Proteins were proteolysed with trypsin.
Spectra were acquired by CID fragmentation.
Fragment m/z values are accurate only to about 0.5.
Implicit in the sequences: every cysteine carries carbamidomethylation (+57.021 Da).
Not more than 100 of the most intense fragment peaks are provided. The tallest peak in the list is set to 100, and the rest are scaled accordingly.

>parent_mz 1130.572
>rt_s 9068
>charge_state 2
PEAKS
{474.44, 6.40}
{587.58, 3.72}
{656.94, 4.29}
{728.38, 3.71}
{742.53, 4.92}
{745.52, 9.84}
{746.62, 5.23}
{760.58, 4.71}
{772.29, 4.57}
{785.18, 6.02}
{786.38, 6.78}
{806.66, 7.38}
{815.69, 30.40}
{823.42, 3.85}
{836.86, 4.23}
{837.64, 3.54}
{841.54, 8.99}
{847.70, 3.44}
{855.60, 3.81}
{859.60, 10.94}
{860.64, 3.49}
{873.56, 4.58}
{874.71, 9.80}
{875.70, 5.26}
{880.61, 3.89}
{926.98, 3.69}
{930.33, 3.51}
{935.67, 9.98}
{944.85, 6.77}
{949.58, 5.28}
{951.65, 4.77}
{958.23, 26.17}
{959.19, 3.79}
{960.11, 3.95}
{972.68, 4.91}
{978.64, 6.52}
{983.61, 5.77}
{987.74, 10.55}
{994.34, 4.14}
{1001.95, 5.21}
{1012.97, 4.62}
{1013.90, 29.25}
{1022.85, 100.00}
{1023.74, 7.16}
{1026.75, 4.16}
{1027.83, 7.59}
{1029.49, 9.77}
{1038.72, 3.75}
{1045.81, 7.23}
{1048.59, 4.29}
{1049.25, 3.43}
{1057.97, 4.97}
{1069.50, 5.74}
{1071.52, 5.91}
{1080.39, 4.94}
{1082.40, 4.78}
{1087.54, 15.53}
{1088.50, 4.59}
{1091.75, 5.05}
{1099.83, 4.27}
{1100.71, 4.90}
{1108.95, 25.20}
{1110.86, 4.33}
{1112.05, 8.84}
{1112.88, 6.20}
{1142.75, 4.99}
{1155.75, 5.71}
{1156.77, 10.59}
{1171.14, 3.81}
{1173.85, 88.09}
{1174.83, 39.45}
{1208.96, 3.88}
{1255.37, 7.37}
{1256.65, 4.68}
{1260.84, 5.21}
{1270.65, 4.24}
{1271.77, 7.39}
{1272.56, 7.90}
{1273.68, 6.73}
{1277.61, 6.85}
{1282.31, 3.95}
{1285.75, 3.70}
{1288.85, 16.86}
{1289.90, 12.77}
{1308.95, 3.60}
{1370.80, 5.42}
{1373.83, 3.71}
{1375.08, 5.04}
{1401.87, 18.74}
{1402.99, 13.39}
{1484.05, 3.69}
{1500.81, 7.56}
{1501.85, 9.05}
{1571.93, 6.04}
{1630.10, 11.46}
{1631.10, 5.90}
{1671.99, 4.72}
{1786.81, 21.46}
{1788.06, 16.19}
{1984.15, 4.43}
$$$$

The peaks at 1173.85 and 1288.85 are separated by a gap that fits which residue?
Here the gap is 115.00, a match for aspartate (D) with its residue mass of 115.03.

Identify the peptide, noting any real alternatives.
TDEGLDEVIDWIERDTLLK, 99%

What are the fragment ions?
474.44 [y4], 745.52 [y6], 874.71 [y7], 987.74 [y8], 1173.85 [y9], 1288.85 [y10], 1401.87 [y11], 1630.10 [y13], 815.69 [y13++], 958.23 [y16++], 1022.85 [y17++], 760.58 [b7], 859.60 [b8], 972.68 [b9], 1087.54 [b10], 1671.99 [b14], 1786.81 [b15], 1155.75 [y9-H2O], 1156.77 [y9-NH3], 1271.77 [y10-NH3], 1484.05 [y12-NH3], 1013.90 [y17-H2O++], 841.54 [b8-H2O], 1069.50 [b10-H2O], 935.67 [b16-H2O++], 1984.15 [b17-NH3], 746.62 [y6 M+1], 860.64 [b8 M+1], 875.70 [y7 M+1], 1088.50 [b10 M+1], 1174.83 [y9 M+1], 1289.90 [y10 M+1], 1402.99 [y11 M+1], 1631.10 [y13 M+1]

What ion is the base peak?
m/z 1022.85 represents y17++, namely the last 17 residues (EGLDEVIDWIERDTLLK), charge 2+.

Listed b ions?
b7, b8, b9, b10, b14 and b15.

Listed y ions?
y4, y6, y7, y8, y9, y10, y11, y13, y16 and y17.